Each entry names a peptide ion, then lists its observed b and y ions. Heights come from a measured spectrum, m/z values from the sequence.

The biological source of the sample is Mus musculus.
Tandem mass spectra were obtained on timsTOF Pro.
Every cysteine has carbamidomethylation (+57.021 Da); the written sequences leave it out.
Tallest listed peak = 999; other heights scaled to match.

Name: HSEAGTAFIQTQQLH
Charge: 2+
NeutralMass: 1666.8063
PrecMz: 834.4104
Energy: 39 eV
mzs: [354.141, 397.219, 425.178, 482.199, 525.278, 583.247, 626.326, 654.284, 754.384, 801.353, 867.468, 914.437, 1014.537, 1042.495, 1085.574]
intensities: [519, 330, 609, 250, 370, 729, 370, 739, 509, 999, 500, 330, 330, 300, 190]
ion: ["b3", "y3", "b4", "b5", "y4", "b6", "y5", "b7", "y6", "b8", "y7", "b9", "y8", "b10", "y9"]

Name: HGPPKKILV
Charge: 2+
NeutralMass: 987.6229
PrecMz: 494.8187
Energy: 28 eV
mzs: [472.349, 517.288, 600.444, 645.383, 697.497, 758.467, 794.550, 851.571]
intensities: [350, 472, 213, 603, 254, 355, 999, 284]
ion: ["y4", "b5", "y5", "b6", "y6", "b7", "y7", "y8"]

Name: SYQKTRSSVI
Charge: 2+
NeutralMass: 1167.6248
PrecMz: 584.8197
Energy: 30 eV
mzs: [379.161, 608.304, 662.383, 764.405, 790.478, 851.437, 918.537, 938.469]
intensities: [999, 462, 343, 522, 999, 581, 597, 298]
ion: ["b3", "b5", "y6", "b6", "y7", "b7", "y8", "b8"]

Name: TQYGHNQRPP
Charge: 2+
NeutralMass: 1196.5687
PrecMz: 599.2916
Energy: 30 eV
mzs: [369.224, 611.326, 748.385, 805.406, 829.359, 968.470, 985.460]
intensities: [547, 999, 725, 602, 493, 848, 342]
ion: ["y3", "y5", "y6", "y7", "b7", "y8", "b8"]

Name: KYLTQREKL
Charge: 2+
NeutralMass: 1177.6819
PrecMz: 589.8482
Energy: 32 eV
mzs: [405.250, 506.297, 545.341, 634.356, 673.399, 774.447, 790.457, 887.531, 919.500, 1050.594]
intensities: [999, 999, 827, 390, 671, 421, 328, 983, 624, 687]
ion: ["b3", "b4", "y4", "b5", "y5", "y6", "b6", "y7", "b7", "y8"]

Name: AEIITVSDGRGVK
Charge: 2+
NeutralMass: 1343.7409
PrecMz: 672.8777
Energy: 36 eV
mzs: [314.171, 427.255, 516.325, 528.303, 627.371, 718.384, 817.453, 918.500, 1031.584]
intensities: [679, 711, 979, 628, 103, 968, 227, 999, 443]
ion: ["b3", "b4", "y5", "b5", "b6", "y7", "y8", "y9", "y10"]

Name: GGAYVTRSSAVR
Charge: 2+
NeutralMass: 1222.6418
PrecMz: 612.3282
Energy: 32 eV
mzs: [345.224, 349.151, 432.257, 448.219, 519.289, 549.267, 675.390, 705.368, 776.437, 792.400, 875.506, 879.432, 950.469, 1038.569, 1049.537]
intensities: [325, 999, 400, 634, 771, 166, 337, 525, 365, 268, 177, 308, 519, 137, 651]
ion: ["y3", "b4", "y4", "b5", "y5", "b6", "y6", "b7", "y7", "b8", "y8", "b9", "b10", "y9", "b11"]

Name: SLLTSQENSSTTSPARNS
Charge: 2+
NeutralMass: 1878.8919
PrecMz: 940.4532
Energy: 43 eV
mzs: [314.207, 415.255, 502.287, 544.284, 630.346, 631.316, 732.363, 759.388, 833.411, 873.431, 920.443, 960.463, 1007.475, 1047.495]
intensities: [999, 482, 611, 611, 458, 341, 540, 294, 223, 529, 752, 564, 270, 494]
ion: ["b3", "b4", "b5", "y5", "b6", "y6", "y7", "b7", "y8", "b8", "y9", "b9", "y10", "b10"]

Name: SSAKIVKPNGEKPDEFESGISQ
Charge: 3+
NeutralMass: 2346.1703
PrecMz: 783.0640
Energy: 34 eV
mzs: [347.193, 487.287, 491.246, 586.356, 726.396, 767.357, 864.452, 928.973, 987.494, 1001.000, 1057.542, 1101.058]
intensities: [797, 642, 583, 785, 654, 999, 844, 404, 583, 701, 714, 856]
ion: ["y3", "b5", "y5", "b6", "b14 2+", "y7", "b16 2+", "b17 2+", "y18 2+", "b19 2+", "b20 2+", "b21 2+"]